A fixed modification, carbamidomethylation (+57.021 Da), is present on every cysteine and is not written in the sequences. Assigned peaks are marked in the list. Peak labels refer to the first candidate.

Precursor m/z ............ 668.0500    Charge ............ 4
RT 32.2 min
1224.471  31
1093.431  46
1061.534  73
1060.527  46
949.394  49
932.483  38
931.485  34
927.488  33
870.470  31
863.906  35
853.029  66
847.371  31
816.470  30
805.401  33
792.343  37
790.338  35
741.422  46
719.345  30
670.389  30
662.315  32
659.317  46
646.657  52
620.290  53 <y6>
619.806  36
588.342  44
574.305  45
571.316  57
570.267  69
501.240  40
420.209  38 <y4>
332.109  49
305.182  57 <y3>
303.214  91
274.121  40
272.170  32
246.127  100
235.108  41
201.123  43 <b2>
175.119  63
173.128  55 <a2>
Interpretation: LSTDDLKTEEEGKMDGEGNAEDGTK (prob. 0.60)
Measured neutral mass: 2668.171 Da

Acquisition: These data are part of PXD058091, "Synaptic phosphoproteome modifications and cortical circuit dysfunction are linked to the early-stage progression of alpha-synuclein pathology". The biological source of the sample is Mus musculus. Sample details: strain: C57; material: sensorimotor cortex homogenate; treatment: alpha-synuclein preformed fibrils; time: 3 months post-injection; extract: phosphopeptide enrichment (PolyMAC). Digestion: trypsin. Peptides were fragmented with HCD and the spectra were recorded on Orbitrap Fusion Lumos.